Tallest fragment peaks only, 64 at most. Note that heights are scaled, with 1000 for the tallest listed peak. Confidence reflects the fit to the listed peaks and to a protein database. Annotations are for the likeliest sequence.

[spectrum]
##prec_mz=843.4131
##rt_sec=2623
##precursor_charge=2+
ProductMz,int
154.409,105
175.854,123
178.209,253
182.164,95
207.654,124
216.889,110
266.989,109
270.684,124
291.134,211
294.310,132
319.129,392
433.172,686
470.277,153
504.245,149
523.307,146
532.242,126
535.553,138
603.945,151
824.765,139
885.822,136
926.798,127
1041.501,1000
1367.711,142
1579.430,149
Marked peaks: 1041.501 y8 | 1367.711 y11 | 319.129 b2 | 433.172 b3 | 532.242 b4 | 291.134 a2 | 504.245 a4
Best hit: (+26)-YENVIPTINDYYR
Chance of being right: 0.35
Precursor neutral mass: 1684.812 Da

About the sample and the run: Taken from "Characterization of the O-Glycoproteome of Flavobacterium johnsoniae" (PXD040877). Taxonomy: Flavobacterium johnsoniae UW101. Sample conditions: strain: UW101; extract: SDS-PAGE gel bands, trypsin digest. The sample was digested using trypsin. The mass spectrometer used for acquisition was Orbitrap Fusion Lumos.